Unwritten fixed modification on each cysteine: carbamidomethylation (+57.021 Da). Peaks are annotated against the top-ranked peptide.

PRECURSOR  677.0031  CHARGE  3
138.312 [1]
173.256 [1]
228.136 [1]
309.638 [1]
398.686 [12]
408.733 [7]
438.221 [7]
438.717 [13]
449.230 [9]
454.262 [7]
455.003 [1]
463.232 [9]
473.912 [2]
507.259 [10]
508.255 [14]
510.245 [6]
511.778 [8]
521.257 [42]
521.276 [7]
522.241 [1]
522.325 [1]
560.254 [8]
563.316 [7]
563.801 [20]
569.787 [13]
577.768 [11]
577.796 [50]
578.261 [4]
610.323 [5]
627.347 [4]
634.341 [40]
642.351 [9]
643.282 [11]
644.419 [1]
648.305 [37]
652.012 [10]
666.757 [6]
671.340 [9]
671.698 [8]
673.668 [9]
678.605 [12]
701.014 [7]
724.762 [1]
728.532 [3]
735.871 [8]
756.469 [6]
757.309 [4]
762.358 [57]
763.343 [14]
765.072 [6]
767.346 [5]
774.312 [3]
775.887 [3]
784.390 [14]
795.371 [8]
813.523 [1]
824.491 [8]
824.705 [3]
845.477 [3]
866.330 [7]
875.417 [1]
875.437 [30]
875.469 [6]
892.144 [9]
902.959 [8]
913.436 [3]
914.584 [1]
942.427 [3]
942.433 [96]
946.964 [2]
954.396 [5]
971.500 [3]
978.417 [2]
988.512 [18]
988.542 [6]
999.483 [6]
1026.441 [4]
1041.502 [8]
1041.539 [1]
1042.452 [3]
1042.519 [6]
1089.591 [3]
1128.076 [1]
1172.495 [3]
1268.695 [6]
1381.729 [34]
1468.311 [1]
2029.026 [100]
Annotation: 648.305 = y6, 762.358 = y7, 875.437 = y8, 438.221 = y8²⁺, 988.512 = y9, 795.371 = b7, 942.427 = b8, 1041.502 = b9, 521.257 = b9²⁺, 577.796 = b10²⁺, 634.341 = b11²⁺, 1381.729 = b12, 784.390 = b14²⁺, 971.500 = y9-NH3, 775.887 = b14-NH3²⁺, 671.340 = parent-NH3³⁺
Putative peptide: GSHNRNEFVLINADESAR
Posterior probability: 90%
Runners-up: n/a
Monoisotopic mass: 2027.9773 Da | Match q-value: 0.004 | Specificity: one end was not made by the enzyme | Stretches of unproven order: G1-E7, A13-D14, E15-R18

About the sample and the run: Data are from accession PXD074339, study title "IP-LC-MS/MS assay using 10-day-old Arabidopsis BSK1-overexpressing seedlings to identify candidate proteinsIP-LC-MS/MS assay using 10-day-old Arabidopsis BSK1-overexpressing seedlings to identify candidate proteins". The material is from Arabidopsis thaliana. Sample details: material: seedlings; time: 10 days; extract: anti-GFP immunoprecipitation. Digestion: trypsin. Fragmentation: CID; instrument: timsTOF Pro.